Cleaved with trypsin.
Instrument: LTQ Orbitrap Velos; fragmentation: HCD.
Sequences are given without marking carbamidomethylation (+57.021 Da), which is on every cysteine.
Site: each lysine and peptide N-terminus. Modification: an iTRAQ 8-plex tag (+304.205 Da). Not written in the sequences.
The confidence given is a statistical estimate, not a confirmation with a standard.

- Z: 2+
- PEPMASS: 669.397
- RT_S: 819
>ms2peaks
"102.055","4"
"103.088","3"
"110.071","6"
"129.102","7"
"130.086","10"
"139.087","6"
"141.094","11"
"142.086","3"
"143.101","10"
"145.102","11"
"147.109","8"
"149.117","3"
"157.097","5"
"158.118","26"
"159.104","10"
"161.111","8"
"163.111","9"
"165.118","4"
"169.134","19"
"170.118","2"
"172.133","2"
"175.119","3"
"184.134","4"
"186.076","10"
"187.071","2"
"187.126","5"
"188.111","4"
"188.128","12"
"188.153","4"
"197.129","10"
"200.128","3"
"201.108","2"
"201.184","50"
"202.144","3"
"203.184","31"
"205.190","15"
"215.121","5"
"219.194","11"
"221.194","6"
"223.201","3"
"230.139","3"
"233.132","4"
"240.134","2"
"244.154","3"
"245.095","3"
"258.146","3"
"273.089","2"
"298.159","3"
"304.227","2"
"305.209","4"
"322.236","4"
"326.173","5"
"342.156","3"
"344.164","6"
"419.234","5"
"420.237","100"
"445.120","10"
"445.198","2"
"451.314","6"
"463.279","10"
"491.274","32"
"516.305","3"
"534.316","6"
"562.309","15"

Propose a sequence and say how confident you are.
DAAPVEK
Certainty: 0.98

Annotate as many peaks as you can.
{"102.055": "imm. E", "240.134": "int(AAP)", "305.209": "cleaved tag", "326.173": "int(PVE)", "420.237": "b1", "451.314": "y1", "463.279": "a2", "491.274": "b2", "534.316": "a3", "562.309": "b3"}